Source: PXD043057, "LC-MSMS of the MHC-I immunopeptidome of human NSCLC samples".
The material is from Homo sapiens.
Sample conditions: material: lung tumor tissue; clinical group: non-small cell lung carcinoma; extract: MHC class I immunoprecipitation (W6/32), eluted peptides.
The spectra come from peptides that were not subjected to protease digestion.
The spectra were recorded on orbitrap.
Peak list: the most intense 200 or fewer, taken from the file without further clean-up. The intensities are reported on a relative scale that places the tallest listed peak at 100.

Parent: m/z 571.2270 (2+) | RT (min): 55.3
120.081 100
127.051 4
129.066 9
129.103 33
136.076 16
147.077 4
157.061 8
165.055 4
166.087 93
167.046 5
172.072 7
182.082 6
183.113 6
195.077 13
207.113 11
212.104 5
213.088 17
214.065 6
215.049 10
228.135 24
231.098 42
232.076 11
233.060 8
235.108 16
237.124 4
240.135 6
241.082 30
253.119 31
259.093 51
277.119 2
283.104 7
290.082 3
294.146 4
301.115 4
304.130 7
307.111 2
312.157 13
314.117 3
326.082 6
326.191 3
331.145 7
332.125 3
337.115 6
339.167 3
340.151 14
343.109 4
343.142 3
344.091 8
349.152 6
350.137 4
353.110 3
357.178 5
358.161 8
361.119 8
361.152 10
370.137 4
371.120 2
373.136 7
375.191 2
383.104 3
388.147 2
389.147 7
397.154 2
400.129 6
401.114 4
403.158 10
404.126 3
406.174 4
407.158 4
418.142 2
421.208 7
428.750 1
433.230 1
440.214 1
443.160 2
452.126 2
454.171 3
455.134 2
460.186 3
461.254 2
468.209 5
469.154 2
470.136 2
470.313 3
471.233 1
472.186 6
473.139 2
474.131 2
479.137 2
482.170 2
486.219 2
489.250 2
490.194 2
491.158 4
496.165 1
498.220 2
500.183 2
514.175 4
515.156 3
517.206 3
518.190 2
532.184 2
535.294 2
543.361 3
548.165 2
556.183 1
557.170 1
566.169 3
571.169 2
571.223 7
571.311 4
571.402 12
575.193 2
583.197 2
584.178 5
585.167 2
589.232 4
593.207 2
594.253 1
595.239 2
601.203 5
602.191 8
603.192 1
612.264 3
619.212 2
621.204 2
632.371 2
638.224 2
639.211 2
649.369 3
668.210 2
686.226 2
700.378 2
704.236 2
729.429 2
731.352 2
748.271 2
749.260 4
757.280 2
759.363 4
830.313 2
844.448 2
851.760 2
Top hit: EEVQCEGNSF (0.99)
Modifications: none
Formula: C46H68N12O20S
Intensity explained: 54%
Backbone bonds with an ion: 6 of 9
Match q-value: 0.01
Protein: Cysteine and glycine-rich protein 1 (CSRP1, P21291)
Organism: Homo sapiens
Stretches of unproven order: E6-N8
Labelled peaks: 120.081 is immonium F, 166.087 is y1, 172.072 is internal-GN, 215.049 is internal-CE-18, 228.135 is internal-VQ, 231.098 is a2, 232.076 is internal-QC, 233.060 is internal-CE, 235.108 is y2-18, 241.082 is b2-18, 253.119 is y2, 259.093 is b2, 283.104 is internal-EGN-18, 290.082 is internal-CEG, 301.115 is internal-EGN, 331.145 is internal-VQC, 339.167 is internal-EVQ-18, 340.151 is b3-18, 343.109 is internal-QCE-18, 349.152 is y3-18, 350.137 is y3-17, 357.178 is internal-EVQ, 358.161 is b3, 361.119 is internal-QCE, 388.147 is internal-EGNS, 404.126 is internal-CEGN, 406.174 is y4-18, 407.158 is y4-17, 418.142 is internal-QCEG, 460.186 is internal-EVQC, 468.209 is b4-18, 486.219 is b4, 589.232 is b5, 638.224 is y6-18, 639.211 is y6-17, 757.280 is b7-18